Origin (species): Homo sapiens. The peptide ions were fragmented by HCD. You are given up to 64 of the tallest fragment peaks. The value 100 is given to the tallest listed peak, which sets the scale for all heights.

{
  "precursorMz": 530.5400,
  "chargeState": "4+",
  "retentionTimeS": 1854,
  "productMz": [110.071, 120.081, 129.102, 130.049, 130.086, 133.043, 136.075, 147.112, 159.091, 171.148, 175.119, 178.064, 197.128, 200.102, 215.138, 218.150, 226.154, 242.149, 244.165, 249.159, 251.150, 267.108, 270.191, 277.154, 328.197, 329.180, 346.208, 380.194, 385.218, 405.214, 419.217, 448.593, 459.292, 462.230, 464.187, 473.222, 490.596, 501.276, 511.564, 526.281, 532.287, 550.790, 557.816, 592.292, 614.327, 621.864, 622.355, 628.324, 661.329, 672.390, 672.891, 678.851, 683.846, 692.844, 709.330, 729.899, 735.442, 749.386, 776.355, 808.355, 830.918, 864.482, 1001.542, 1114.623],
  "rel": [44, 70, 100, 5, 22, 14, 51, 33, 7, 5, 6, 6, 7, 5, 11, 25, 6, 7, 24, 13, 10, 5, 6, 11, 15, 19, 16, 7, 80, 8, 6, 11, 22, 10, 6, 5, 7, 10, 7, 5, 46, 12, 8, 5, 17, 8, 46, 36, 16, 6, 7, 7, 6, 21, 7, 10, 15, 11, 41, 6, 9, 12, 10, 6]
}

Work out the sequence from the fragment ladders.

The 4+ precursor ion, m/z 530.5400, has neutral mass 2118.131 Da.

y-ion series, C-terminus onward, starting at 19.018 (water plus a proton):
y1 147.112: +128.094 = K
y2 218.150: +71.038 = A
y3 346.208: +128.058 = Q
y4 459.292: +113.084 = L/I
y5 622.355: +163.063 = Y
y6 735.442: +113.087 = L/I
y7 864.482: +129.040 = E
y8 1001.542: +137.060 = H
y9 1114.623: +113.081 = L/I
Final y -> MH+: 1004.52 = an unresolved gap

Beginning at a proton (1.007), read the b ions from the N-terminus:
b2 270.191: +269.184 = a gap, perhaps L/I + R
b3 385.218: +115.027 = D
b4 532.287: +147.069 = F
b5 661.329: +129.042 = E
b6 776.355: +115.026 = D

The complement of y 1114.623 lies 229.17 from b 776.355: an unresolved gap

Reading, N- to C-terminus: [gap 269.184]DFED[gap 229.17]LHELYLQAK (unresolved stretches are given as masses). I and L are not distinguished.

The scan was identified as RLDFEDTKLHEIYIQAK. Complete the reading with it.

269.184: RL, 269.185 by calculation
229.17: TK, 229.143 by calculation
The peptide's calculated mass is 2118.111 Da.

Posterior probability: 90%
Assigned peaks: 147.112 = y1, 218.150 = y2, 346.208 = y3, 459.292 = y4, 622.355 = y5, 735.442 = y6, 864.482 = y7, 1001.542 = y8, 501.276 = y8^2, 1114.623 = y9, 557.816 = y9^2, 621.864 = y10^2, 672.390 = y11^2, 448.593 = y11^3, 729.899 = y12^2, 270.191 = b2, 385.218 = b3, 532.287 = b4, 661.329 = b5, 776.355 = b6, 628.324 = b10^2, 419.217 = b10^3, 692.844 = b11^2, 462.230 = b11^3, 749.386 = b12^2, 830.918 = b13^2, 129.102 = y1-18, 130.086 = y1-17, 328.197 = y3-18, 329.180 = y3-17, 550.790 = b9-18^2, 683.846 = b11-18^2, 526.281 = precursor-17^4, 200.102 = QA internal, 242.149 = IQ internal, 249.159 = IY-28 internal, 251.150 = LH internal, 267.108 = HE internal, 277.154 = IY internal, 380.194 = LHE internal, 405.214 = YIQ internal, 110.071 = immonium H, 120.081 = immonium F, 136.075 = immonium Y, 672.891 = y11^2 13C